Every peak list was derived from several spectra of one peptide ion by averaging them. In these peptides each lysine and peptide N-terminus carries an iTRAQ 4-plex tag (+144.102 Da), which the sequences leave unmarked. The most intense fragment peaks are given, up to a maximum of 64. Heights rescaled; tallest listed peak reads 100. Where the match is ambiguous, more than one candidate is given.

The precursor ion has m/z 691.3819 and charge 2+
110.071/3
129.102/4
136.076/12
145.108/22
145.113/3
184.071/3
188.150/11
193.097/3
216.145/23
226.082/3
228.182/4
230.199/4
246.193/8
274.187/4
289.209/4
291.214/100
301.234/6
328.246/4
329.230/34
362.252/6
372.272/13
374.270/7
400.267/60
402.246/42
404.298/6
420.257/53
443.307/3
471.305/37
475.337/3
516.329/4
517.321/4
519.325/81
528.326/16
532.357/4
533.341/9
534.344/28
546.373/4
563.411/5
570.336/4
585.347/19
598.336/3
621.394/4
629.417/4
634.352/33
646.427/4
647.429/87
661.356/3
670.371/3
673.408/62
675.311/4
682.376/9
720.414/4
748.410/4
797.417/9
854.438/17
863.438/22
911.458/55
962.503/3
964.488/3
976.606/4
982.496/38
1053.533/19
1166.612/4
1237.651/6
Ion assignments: y1 (291.214), y2 (420.257), y3 (519.325), y4 (634.352), y5 (797.417), y6 (854.438), y7 (911.458), y8 (982.496), y9 (1053.533), y10 (1166.612), b1 (216.145), b2 (329.230), b3 (400.267), b4 (471.305), b5 (528.326), b6 (585.347), b7 (748.410), b8 (863.438), b9 (962.503), y1-NH3 (274.187), y2-H2O (402.246), y8-H2O (964.488), a1 (188.150), a2 (301.234), a3 (372.272), a4 (443.307), a7 (720.414), precursor-H2O^2 (682.376), immonium Y (136.076), tag ion (145.108)
Ranking:
* ALAAGGYDVEK | 99%
Modifications: only the fixed ones
Calculated monoisotopic mass: 1380.7493 Da

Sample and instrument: The sample material stems from Plasmodium falciparum. Spectra were acquired by HCD fragmentation.